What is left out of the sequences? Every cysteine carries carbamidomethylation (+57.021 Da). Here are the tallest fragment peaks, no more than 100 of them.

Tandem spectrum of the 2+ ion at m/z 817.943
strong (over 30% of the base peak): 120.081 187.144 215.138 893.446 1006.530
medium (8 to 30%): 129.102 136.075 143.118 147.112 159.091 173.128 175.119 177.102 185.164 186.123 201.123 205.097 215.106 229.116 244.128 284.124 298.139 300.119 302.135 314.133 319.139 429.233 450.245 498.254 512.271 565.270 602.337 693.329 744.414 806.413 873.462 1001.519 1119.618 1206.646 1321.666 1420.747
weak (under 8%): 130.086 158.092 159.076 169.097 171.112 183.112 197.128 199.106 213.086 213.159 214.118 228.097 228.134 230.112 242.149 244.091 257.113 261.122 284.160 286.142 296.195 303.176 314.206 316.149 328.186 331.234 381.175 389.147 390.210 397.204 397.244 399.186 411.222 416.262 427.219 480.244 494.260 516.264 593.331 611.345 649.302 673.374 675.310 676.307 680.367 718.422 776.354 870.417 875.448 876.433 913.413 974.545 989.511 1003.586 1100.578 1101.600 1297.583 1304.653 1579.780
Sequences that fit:
- TIVDSLLSLQDFQR | almost certain
Theoretical neutral mass: 1633.8675 Da | Share of listed intensity explained: 62% | Cleavages seen: 12 of 13 | Source protein: Alcohol dehydrogenase (ADH_1, B7G307) | Protein's organism: Phaeodactylum tricornutum | Observed mass: 1633.871 Da | Stretches of unproven order: T1-I2
Marked peaks:
187.14: a2
893.45: y7
215.14: b2
1006.53: y8
120.08: immonium F
175.12: y1
450.25: y3
1321.67: y11
1420.75: y12
806.41: y6
693.33: y5
1206.65: y10
201.12: internal SL
565.27: y4
302.14: internal VDS
1119.62: y9
498.25: b5-H2O
298.14: internal DSL-H2O
284.12: internal VDS-H2O
429.23: b4
185.16: internal IV-CO
173.13: internal SL-CO
611.35: b6-H2O
303.18: y2
314.21: b3
328.19: internal IVD
676.31: y5-NH3
197.13: b2-H2O
516.26: b5
183.11: internal SL-H2O
316.15: internal DSL
989.51: y8-NH3
213.16: internal IV
296.20: b3-H2O
244.09: internal QD
1304.65: y11-NH3
242.15: internal LQ
1101.60: y9-H2O
158.09: y1-NH3
411.22: b4-H2O
Probable second peptide in the scan: GFNVGTSLVEDDFVDTAKEVLAK [z=3] - y1 147.11, b2 205.10, b3 319.14, y3 331.23, y9 974.55, y14 1579.78

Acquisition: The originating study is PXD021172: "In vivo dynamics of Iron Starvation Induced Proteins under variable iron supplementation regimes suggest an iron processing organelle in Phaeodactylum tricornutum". Sample source (organism): Phaeodactylum tricornutum. Cells grown in Mf medium, then 3 days iron-deficient ± 1 µM Ga(III)-DFCH; sonication with digitonin, acetone precipitation, trypsin digestion, ZipTip desalting; nanoLC C18 50 cm, 2 h gradient, Q Exactive Plus, HCD Top20 DDA. Sample details: material: cells. Digestion of the proteins employed trypsin. Spectra were acquired on Q Exactive Plus.